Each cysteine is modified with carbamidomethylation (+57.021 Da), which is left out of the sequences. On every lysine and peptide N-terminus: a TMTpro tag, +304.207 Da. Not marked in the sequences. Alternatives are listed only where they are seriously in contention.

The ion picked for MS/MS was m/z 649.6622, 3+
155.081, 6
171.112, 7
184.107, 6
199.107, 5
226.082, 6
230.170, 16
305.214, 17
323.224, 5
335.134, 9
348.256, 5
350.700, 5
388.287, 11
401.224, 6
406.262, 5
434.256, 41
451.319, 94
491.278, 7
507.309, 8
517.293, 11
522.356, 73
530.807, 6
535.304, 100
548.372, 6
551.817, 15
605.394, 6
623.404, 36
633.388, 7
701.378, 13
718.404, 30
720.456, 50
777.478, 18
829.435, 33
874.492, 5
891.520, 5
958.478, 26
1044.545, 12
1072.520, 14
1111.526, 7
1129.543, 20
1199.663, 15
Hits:
- ETPS[+79.9663]QENGPTAK (prob. 0.98)
Modifications: phosphorylation on S4
Formula: C67[13C]14H134N17[15N]4O31P
Calculated monoisotopic mass: 1945.9643 Da
Intensity explained: 77%
Bonds covered: 8 of 11
Protein's organism: Mus musculus
Measured neutral mass: 1945.965 Da
Order not fixed by the main ion series: P3-E6
Ions assigned: 535.304 (b2), 451.319 (y1), 522.356 (y2), 720.456 (y4), 434.256 (b1), 623.404 (y3), 829.435 (b5-H3PO4), 958.478 (b6-H3PO4), 1129.543 (b8-H3PO4), 777.478 (y5), 305.214 (whole tag), 1072.520 (b7-H3PO4), 701.378 (b4-H3PO4), 517.293 (b2-H2O), 507.309 (a2), 171.112 (int(TP-CO)), 155.081 (int(GP)), 605.394 (y3-H2O), 891.520 (y6), 874.492 (y6-NH3), 199.107 (int(TP)), 406.262 (a1)

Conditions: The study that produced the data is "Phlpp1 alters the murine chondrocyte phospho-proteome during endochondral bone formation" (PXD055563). Species of origin: Mus musculus. Recorded for this sample: material: chondrocytes; extract: phosphopeptide enriched (Fe-NTA); fraction: 11. The protein sample was treated with trypsin for digestion. Measurements were performed with Orbitrap Fusion Lumos as the instrument.